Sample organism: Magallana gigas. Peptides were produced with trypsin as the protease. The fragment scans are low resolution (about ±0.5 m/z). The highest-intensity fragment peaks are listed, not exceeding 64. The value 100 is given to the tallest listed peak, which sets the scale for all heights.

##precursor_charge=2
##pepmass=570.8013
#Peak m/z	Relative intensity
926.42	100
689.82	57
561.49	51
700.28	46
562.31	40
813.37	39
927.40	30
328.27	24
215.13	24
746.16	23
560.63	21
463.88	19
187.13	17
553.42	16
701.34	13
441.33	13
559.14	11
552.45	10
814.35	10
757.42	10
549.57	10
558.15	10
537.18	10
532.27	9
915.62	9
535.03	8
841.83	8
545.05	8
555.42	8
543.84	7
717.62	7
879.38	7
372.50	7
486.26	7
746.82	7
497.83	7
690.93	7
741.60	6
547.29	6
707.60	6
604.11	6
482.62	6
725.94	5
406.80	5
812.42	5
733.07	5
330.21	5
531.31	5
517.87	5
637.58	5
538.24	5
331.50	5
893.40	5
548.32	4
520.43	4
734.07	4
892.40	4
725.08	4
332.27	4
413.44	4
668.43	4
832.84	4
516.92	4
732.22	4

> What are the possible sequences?
TILIYC(+57.02)ETK [very strong]

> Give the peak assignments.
{"537.18": "y4+", "700.28": "y5+", "813.37": "y6+", "926.42": "y7+", "463.88": "y7++", "215.13": "b2+", "328.27": "b3+", "441.33": "b4+", "893.40": "b7+", "187.13": "a2+", "561.49": "precursor-H2O++", "538.24": "y4+ isotope", "701.34": "y5+ isotope", "814.35": "y6+ isotope", "927.40": "y7+ isotope"}